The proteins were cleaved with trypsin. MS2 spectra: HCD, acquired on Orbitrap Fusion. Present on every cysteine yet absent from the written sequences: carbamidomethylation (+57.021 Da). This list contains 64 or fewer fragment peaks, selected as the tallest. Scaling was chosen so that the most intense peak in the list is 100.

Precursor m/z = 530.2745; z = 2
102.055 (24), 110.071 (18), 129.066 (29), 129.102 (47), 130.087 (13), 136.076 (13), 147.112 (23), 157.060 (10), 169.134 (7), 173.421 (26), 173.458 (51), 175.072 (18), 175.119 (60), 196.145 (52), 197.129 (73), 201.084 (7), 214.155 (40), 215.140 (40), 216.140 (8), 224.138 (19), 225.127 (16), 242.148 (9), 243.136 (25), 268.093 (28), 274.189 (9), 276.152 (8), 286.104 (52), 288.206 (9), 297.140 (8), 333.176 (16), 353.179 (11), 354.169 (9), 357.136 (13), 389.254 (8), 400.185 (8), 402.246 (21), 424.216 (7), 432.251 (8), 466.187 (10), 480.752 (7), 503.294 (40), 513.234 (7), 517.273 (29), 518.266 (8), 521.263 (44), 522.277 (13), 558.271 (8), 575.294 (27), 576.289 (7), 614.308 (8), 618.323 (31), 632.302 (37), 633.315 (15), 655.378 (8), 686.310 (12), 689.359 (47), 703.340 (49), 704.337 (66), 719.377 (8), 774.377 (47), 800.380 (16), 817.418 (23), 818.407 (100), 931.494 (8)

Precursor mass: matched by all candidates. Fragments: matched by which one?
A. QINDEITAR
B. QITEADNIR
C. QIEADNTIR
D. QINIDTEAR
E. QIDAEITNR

Candidate C, QIEADNTIR.

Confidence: 99%
What each peak is: 102.055 = imm(E), 175.119 = y1, 214.155 = a2, 224.138 = b2-H2O, 225.127 = b2-NH3, 242.148 = b2, 288.206 = y2, 353.179 = b3-H2O, 354.169 = b3-NH3, 389.254 = y3, 424.216 = b4-H2O, 503.294 = y4, 521.263 = p-H2O 2+, 618.323 = y5, 689.359 = y6, 800.380 = y7-H2O, 818.407 = y7, 931.494 = y8